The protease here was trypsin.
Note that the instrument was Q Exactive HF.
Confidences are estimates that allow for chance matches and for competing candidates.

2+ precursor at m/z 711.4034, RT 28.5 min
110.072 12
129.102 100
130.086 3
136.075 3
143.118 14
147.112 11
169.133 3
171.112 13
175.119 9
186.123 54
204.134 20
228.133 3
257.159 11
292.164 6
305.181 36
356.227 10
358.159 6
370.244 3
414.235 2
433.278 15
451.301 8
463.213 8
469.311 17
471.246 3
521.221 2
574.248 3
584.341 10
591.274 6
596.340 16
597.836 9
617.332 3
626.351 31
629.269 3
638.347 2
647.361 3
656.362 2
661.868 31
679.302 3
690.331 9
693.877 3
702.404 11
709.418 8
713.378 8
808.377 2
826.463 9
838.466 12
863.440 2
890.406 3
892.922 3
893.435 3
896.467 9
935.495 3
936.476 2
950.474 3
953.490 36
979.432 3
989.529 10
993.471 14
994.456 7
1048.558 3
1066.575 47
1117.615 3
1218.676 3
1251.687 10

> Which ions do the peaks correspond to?
ion	m/z
y1+ +K	147.112
y2+ +G	204.134
y3+ +T	305.181
y4+ +K	433.278
y5+ +Y	596.340
y6+ +I	709.418
y7+ +E	838.466
y8+ +D	953.490
y9+ +L	1066.575
y10++ +K	597.836
y11+ +G	1251.687
y11++	626.351
y12++ +A	661.868
b2+ +VA	171.112
b3+ +G	228.133
b4+ +K	356.227
b5+ +L	469.311
b6+ +D	584.341
b7+ +E	713.378
b8+ +I	826.463
b9+ +Y	989.529
b10+ +K	1117.615
b11+ +T	1218.676
b12++ +G	638.347
y1-H2O+	129.102
y1-NH3+	130.086
y2-H2O+	186.123
y8-H2O+	935.495
y8-NH3+	936.476
y9-H2O+	1048.558
b5-H2O+	451.301
a2+	143.118
precursor-H2O++	702.404
int AGK	257.159
int YK	292.164
int LDE	358.159
int AGKL	370.244
int GKLD	414.235
int LDEI	471.246
int DEIY	521.221
imm. Y	136.075

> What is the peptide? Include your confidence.
VAGKLDEIYKTGK
ID confidence: confident, 99%
Alternatives: none

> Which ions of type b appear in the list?
b2, b3, b4, b5, b6, b7, b8, b9, b10, b11 and b12.

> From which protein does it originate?
RRM domain-containing protein (A0A7M7QAP7), residues 114 to 126; number of other genes with the same peptide: 25.

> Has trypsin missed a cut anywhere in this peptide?
It contains 2, located after K4 and K10.